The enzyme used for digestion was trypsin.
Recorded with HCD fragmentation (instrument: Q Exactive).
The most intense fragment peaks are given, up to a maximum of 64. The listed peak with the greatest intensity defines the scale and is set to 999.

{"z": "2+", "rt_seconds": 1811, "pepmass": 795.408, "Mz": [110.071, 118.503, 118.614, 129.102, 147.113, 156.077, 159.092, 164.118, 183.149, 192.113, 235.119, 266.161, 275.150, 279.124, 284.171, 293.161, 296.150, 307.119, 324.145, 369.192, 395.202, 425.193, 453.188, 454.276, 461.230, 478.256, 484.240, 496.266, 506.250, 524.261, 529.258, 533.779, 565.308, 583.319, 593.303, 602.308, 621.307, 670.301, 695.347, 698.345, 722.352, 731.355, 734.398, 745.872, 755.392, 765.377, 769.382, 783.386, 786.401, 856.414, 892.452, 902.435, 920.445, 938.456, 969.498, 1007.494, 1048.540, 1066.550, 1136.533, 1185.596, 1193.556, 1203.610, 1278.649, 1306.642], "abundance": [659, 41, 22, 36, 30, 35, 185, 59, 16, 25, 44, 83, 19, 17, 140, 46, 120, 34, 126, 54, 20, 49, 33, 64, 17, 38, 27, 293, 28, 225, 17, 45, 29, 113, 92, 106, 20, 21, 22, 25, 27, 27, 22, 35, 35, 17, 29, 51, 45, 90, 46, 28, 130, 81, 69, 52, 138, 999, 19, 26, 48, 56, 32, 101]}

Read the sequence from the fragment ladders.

For precursor m/z 795.408 and charge 2+: neutral mass 1588.801 Da.

Starting from water plus a proton (19.018), the y series reads from the C-terminus:
y1 147.113: +128.095 = K
y2 284.171: +137.058 = H
y4 454.276: +170.105 = possibly A + V, or G + L/I
y5 583.319: +129.043 = E
y6 698.345: +115.026 = D
y7 769.382: +71.037 = A
y8 856.414: +87.032 = S
y9 969.498: +113.084 = L/I
y10 1066.550: +97.052 = P
y11 1203.610: +137.060 = H
Gap between the last y ion and the whole peptide (MH+): 386.20 = a stretch that the mass alone does not identify

b series from the N-terminal end, starting value H+ (1.007):
b ion 524.261: +523.254 = a stretch that the mass alone does not identify
b ion 734.398: +210.137 = possibly L/I + P
b ion 1007.494: +273.096 = possibly C(+57.02) + L/I, or S + W
b ion 1136.533: +129.039 = E
b ion 1193.556: +57.023 = G
b ion 1306.642: +113.086 = L/I
What remains between the final b ion and the whole peptide (MH+, less water)? 265.16 = possibly H + K

These singly charged ions give only part of the sequence: [gap 386.20]HPLSADEGLHK. I and L are not distinguished.

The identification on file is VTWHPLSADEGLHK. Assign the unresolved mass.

386.20 Da is VTW, whose residues add up to 386.195.
Its calculated mass is 1588.800 Da, and the precursor gives 1588.801.

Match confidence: secure, 99%
Peaks accounted for: y1 = 147.113, y2 = 284.171, y4 = 454.276, y5 = 583.319, y6 = 698.345, y7 = 769.382, y8 = 856.414, y9 = 969.498, y10 = 1066.550, y10 2+ = 533.779, y11 = 1203.610, y11 2+ = 602.308, y12 2+ = 695.347, y13 2+ = 745.872, b4 = 524.261, b6 = 734.398, b9 = 1007.494, b10 = 1136.533, b11 = 1193.556, b12 = 1306.642, b13 2+ = 722.352, y1-H2O = 129.102, y2-H2O = 266.161, y5-H2O = 565.308, y10-H2O = 1048.540, y11-H2O = 1185.596, y11-H2O 2+ = 593.303, b3-H2O = 369.192, b4-H2O = 506.250, a4 = 496.266, a12 = 1278.649, prec-H2O 2+ = 786.401, int HP = 235.119, int WH-CO = 296.150, int WH = 324.145, int TWH = 425.193, int PLSAD = 484.240, immonium H = 110.071, immonium W = 159.092